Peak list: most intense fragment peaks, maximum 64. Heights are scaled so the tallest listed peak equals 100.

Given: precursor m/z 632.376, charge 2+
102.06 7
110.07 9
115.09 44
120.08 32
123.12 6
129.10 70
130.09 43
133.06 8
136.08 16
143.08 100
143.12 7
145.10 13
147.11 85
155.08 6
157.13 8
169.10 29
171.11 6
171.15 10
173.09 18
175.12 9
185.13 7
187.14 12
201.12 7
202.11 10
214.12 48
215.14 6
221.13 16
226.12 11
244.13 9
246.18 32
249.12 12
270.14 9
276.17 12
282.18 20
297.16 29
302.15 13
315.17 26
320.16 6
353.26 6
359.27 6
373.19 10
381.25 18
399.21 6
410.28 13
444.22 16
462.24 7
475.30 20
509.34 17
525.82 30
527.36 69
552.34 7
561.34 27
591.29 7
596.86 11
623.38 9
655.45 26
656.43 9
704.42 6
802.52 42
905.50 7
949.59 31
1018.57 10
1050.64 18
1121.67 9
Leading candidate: AAATFFKPALVK, 0.99
Calculated mass: 1262.7387 Da
Intensity explained: 86%
Cleavages seen: 10 of 11
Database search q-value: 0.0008
Organism: Ectocarpus siliculosus
Peptide ends: one end was not made by the enzyme
Residues the ladder does not order: P8-A9
Marked peaks: 115.09 a2, 120.08 Imm-F, 129.10 y1-H2O, 130.09 y1-NH3, 143.08 b2, 145.10 AT-CO internal, 147.11 y1, 155.08 AT-H2O internal, 157.13 AL-CO internal, 169.10 PA internal, 173.09 AT internal, 185.13 AL internal, 214.12 b3, 221.13 TF-CO internal, 226.12 AAT-H2O internal, 244.13 AAT internal, 246.18 y2, 249.12 TF internal, 276.17 FK internal, 282.18 PAL internal, 297.16 b4-H2O, 302.15 ATF-H2O internal, 315.17 b4, 320.16 ATF internal, 359.27 y3, 381.25 PALV internal, 410.28 KPAL internal, 444.22 b5-H2O, 462.24 b5, 475.30 y8++, 525.82 y9++, 527.36 y5, 552.34 y10-H2O++, 561.34 y10++, 591.29 b6-H2O, 596.86 y11++, 623.38 precursor-H2O++, 655.45 y6, 802.52 y7, 905.50 b9, 949.59 y8, 1018.57 b10, 1050.64 y9, 1121.67 y10

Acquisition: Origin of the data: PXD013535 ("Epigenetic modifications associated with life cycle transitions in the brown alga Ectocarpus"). This one is from Ectocarpus siliculosus. Recorded for this sample: strain: Ec32; material: histones from isolated nuclei; extract: acid-extracted histones, SDS-PAGE gel band, protease digest. The peptides result from digestion with trypsin. Instrument: Q Exactive HF-X (fragmentation by HCD).